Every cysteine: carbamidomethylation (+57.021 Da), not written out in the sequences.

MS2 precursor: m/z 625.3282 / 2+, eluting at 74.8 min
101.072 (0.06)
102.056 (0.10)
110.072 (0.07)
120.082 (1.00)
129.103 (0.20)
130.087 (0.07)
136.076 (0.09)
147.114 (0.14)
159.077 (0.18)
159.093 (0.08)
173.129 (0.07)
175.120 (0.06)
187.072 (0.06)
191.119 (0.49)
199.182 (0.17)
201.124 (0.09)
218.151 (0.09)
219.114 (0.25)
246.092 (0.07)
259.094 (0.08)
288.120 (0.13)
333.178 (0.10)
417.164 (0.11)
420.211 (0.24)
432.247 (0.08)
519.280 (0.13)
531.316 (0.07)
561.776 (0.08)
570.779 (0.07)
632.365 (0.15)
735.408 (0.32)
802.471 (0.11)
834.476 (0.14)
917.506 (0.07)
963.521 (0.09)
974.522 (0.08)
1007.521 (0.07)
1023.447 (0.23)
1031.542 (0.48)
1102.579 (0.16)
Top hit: FAGGDGLLVGSEK
Match confidence: 0.99
PTMs: none; Elemental formula: C55H88N14O19; Calculated mass: 1248.6350 Da; Neutral mass: 1248.642 Da
Ion assignments: y1 at 147.11; y4 at 420.21; y5 at 519.28; y6 at 632.37; y8 at 802.47; y9 at 917.51; y10 at 974.52; y11 at 1031.54; y12 at 1102.58; b2 at 219.11; y1-H2O at 129.10; y1-NH3 at 130.09; a2 at 191.12; immonium E at 102.06; immonium F at 120.08
Another precursor seems to contribute: TGEEVGFVVDAK/2 at m/z 625.82, with b2 at 159.08; y2 at 218.15; b3 at 288.12; y3 at 333.18; b4 at 417.16; y4 at 432.25; y5 at 531.32; y7 at 735.41; y8 at 834.48; y9 at 963.52

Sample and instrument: Sample source (organism): Homo sapiens. Conditions of this sample: material: saliva; clinical group: healthy. Dissociation method: HCD.